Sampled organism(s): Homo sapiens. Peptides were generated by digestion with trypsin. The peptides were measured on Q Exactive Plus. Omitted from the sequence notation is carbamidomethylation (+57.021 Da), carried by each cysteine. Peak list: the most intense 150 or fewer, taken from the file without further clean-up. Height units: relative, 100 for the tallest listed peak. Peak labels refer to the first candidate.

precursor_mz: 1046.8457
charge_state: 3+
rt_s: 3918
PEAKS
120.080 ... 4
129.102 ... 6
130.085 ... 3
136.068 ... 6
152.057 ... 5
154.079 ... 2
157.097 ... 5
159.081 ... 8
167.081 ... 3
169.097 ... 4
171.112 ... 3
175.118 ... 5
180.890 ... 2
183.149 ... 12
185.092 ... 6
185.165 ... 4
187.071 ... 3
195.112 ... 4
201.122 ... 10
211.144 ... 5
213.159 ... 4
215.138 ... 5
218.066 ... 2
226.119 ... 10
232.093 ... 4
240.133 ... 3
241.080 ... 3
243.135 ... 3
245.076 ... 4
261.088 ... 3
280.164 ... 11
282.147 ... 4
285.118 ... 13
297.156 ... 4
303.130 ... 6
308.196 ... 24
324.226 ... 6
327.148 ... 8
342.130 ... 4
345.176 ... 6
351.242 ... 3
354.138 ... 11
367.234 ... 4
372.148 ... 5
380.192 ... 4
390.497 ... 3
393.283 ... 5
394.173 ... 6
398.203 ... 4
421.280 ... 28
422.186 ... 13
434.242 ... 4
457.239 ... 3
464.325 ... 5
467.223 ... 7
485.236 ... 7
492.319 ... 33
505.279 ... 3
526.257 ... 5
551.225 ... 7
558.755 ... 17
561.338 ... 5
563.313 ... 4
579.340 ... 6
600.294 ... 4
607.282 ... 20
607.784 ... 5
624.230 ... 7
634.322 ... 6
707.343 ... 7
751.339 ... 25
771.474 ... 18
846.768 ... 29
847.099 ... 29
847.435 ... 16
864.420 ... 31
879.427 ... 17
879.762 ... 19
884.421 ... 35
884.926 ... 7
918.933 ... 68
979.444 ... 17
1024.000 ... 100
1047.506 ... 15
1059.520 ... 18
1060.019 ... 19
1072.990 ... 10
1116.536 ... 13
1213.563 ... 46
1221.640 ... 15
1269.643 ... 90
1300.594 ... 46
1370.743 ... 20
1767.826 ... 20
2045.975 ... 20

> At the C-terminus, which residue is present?
Arginine, R.

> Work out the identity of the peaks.
SP-CO internal 157.097
SP-H2O internal 167.081
AP internal 169.097
y1 175.118
PI-CO internal 183.149
SP internal 185.092
PP internal 195.112
SL internal 201.122
PI internal 211.144
EI-CO internal 215.138
PGA internal 226.119
SGS internal 232.093
EI internal 243.135
SPP internal 282.147
b4-H2O 285.118
b4 303.130
PPI internal 308.196
PIL internal 324.226
SGSL internal 345.176
b5-H2O 398.203
PPIL internal 421.280
y3 422.186
b6-H2O 485.236
PPILA internal 492.319
y4 551.225
y9²⁺ 558.755
b7 600.294
y10²⁺ 607.282
y10²⁺ isotope 607.784
y12²⁺ 707.343
y6 751.339
y7 864.420
y16²⁺ 884.421
y16²⁺ isotope 884.926
y17-H3PO4²⁺ 918.933
y8 979.444
y19-H3PO4²⁺ 1024.000
y20-H3PO4²⁺ 1059.520
y20-H3PO4²⁺ isotope 1060.019
y19²⁺ 1072.990
y10 1213.563
y24-H3PO4²⁺ 1269.643
y11 1300.594
y16 1767.826

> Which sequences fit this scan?
ASGSLSPPILAPLS(ph)PGAEISPHDLSLESCR
Confidence: near certain

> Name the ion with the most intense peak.
The ion at m/z 1024.000 is y19-H3PO4²⁺, corresponding to the last 19 residues (PLSPGAEISPHDLSLESCR), charge 2+ after loss of phosphoric acid.

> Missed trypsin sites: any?
There are none.